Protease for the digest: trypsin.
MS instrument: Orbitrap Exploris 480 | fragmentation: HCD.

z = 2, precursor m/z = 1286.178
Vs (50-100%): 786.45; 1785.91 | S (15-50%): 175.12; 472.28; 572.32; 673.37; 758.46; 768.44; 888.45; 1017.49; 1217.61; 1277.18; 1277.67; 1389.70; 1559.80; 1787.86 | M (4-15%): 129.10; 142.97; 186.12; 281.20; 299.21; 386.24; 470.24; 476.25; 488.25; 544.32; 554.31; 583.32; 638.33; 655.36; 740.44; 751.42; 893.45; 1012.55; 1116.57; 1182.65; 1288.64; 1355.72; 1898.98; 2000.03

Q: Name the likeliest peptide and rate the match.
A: GKLSWTLPEGITATVEGNQLSVDR
Conf.: 0.99
Could also be: none found

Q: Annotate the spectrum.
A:
m/z 175.12: y1
m/z 476.25: y4
m/z 888.45: y8
m/z 1017.49: y9
m/z 1116.57: y10
m/z 1217.61: y11
m/z 1288.64: y12
m/z 1389.70: y13
m/z 1559.80: y15
m/z 1785.91: y17
m/z 893.45: y17 2+
m/z 1898.98: y18
m/z 2000.03: y19
m/z 186.12: b2
m/z 299.21: b3
m/z 386.24: b4
m/z 572.32: b5
m/z 673.37: b6
m/z 786.45: b7
m/z 1012.55: b9
m/z 1182.65: b11
m/z 281.20: b3-H2O
m/z 554.31: b5-H2O
m/z 655.36: b6-H2O
m/z 768.44: b7-H2O
m/z 544.32: a5
m/z 758.46: a7
m/z 1277.18: p-H2O 2+
m/z 1277.67: p-NH3 2+
m/z 488.25: internal LSWT

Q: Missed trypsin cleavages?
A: The peptide has 1, after K2.

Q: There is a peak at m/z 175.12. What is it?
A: m/z 175.12 is assigned as y1, that is, the last residue (R), charge 1+.